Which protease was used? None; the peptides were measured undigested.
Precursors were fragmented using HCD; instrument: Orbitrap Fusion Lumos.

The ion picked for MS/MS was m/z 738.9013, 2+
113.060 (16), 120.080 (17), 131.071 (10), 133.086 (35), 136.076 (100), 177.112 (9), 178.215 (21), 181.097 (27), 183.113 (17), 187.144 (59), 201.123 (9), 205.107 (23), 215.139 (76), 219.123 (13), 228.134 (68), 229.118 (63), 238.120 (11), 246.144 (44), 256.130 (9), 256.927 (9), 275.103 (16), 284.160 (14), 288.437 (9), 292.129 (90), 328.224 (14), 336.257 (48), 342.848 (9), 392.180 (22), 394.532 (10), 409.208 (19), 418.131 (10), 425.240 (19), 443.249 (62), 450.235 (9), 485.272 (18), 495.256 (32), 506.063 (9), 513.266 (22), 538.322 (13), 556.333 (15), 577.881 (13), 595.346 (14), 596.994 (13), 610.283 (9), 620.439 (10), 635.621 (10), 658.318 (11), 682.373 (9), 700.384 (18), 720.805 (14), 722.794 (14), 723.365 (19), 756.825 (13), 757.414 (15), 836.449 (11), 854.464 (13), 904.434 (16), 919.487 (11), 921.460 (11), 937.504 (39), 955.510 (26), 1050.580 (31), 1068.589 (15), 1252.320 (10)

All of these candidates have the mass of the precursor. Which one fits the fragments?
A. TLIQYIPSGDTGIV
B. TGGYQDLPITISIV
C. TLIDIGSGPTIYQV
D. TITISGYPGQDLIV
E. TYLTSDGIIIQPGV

Option C. b and y ions matched in the spectrum: 2 for A, 0 for B, 12 for C, 1 for D and 0 for E.

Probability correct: 99%
Marked peaks:
immonium Y	136.076
a(2)	187.144
b(2)	215.139
y(2)-H2O	228.134
y(2)-NH3	229.118
int. GPT-H2O	238.120
y(2)	246.144
int. GPT	256.130
int. YQ	292.129
b(3)	328.224
y(3)-NH3	392.180
y(3)	409.208
b(4)-H2O	425.240
b(4)	443.249
b(5)-H2O	538.322
b(5)	556.333
b(6)-H2O	595.346
b(7)-H2O	682.373
b(7)	700.384
b(8)	757.414
b(9)-H2O	836.449
b(9)	854.464
y(9)-NH3	904.434
y(9)	921.460
b(10)-H2O	937.504
b(10)	955.510
b(11)-H2O	1050.580
b(11)	1068.589